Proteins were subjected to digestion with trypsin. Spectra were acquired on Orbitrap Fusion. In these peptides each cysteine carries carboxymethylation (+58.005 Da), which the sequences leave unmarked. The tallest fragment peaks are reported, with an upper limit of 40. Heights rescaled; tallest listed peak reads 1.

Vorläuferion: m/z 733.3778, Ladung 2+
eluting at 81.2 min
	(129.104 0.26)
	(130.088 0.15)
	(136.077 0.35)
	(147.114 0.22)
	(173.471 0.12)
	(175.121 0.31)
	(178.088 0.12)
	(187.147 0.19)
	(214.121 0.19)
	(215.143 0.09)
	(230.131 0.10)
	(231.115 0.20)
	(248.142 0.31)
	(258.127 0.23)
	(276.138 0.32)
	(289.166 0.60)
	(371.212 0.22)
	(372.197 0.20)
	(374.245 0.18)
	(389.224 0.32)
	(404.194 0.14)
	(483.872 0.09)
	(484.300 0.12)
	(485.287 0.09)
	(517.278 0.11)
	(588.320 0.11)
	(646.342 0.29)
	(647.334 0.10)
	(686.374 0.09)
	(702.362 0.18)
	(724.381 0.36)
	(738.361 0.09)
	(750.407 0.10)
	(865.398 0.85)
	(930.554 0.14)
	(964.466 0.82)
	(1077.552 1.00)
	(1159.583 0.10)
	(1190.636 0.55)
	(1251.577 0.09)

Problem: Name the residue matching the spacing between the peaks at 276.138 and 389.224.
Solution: The difference is 113.086, which corresponds to leucine or isoleucine (L/I), residue mass 113.084.

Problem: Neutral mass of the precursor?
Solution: Neutral mass = 2 × (m/z − 1.00728) = 1464.741 Da.

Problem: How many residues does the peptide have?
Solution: 12 amino acid residues.

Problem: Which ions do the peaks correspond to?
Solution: 175.121 = y1 | 289.166 = y2 | 404.194 = y3 | 517.278 = y4 | 588.320 = y5 | 702.362 = y6 | 865.398 = y7 | 964.466 = y8 | 1077.552 = y9 | 1190.636 = y10 | 276.138 = b2 | 389.224 = b3 | 258.127 = b2-H2O | 371.212 = b3-H2O | 372.197 = b3-NH3 | 484.300 = b4-H2O | 485.287 = b4-NH3 | 248.142 = a2 | 724.381 = prec-H2O 2+

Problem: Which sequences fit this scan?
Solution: QFILVM[+31.9898]NALDNR (confidence 0.90)

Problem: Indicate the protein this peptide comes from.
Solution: SUMO-activating enzyme subunit 2 (A0A8D2BIX1), residues 108 to 119; number of other genes with the same peptide: 18.

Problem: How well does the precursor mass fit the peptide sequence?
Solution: Calc. m/z 733.3770, error +1.1 ppm.

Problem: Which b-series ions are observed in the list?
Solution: b2 and b3.